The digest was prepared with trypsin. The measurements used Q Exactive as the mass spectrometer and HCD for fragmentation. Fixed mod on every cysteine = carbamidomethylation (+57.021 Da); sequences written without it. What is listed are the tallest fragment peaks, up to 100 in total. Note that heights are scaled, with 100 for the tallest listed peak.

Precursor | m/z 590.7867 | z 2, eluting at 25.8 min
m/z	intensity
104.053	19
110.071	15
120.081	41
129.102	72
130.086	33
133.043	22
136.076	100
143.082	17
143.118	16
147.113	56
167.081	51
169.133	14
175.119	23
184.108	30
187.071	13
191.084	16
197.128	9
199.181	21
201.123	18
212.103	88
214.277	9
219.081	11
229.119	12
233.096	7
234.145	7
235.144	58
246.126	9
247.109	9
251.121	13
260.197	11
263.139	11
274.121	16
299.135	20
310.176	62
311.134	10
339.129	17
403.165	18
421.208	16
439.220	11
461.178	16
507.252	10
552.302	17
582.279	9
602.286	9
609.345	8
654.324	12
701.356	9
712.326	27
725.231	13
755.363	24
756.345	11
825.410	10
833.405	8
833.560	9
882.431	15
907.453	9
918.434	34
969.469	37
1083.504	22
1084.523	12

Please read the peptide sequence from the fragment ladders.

From precursor m/z 590.7867 and charge 2+, the neutral mass comes to 1179.559 Da.

y ladder from the C-terminus, baseline water + proton = 19.018:
y1 147.113: +128.095 = K
y2 310.176: +163.063 = Y
y3 439.220: +129.044 = E
y4 552.302: +113.082 = L/I
y5 712.326: +160.024 = C(+57.02)
y6 825.410: +113.084 = L/I
y7 882.431: +57.021 = G
y8 969.469: +87.038 = S
y9 1083.504: +114.035 = N
Mass difference, last y ion to MH+: 97.06 = P

b ladder, starting at 1.007 for a proton, read from the N-terminus:
b2 212.103: +211.096 = a mass that would fit N + P
b3 299.135: +87.032 = S

Peptide match PNSGLCLEYK; calc. mass 1179.559 Da. The ladders do not distinguish L from I.

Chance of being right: 0.99
Fragment assignments:
| m/z | ion |
|---|---|
| 147.113 | y1 +K |
| 310.176 | y2 +Y |
| 439.220 | y3 +E |
| 552.302 | y4 +L |
| 712.326 | y5 +C |
| 825.410 | y6 +L |
| 882.431 | y7 +G |
| 969.469 | y8 +S |
| 1083.504 | y9 +N |
| 212.103 | b2 +PN |
| 299.135 | b3 +S |
| 129.102 | y1-H2O |
| 130.086 | y1-NH3 |
| 421.208 | y3-H2O |
| 339.129 | b4-NH3 |
| 184.108 | a2 |
| 582.279 | precursor-NH3(2+) |
| 246.126 | int. LC-CO |
| 274.121 | int. LC |
| 403.165 | int. CLE |
| 133.043 | C(cam) immonium |
| 136.076 | Y immonium |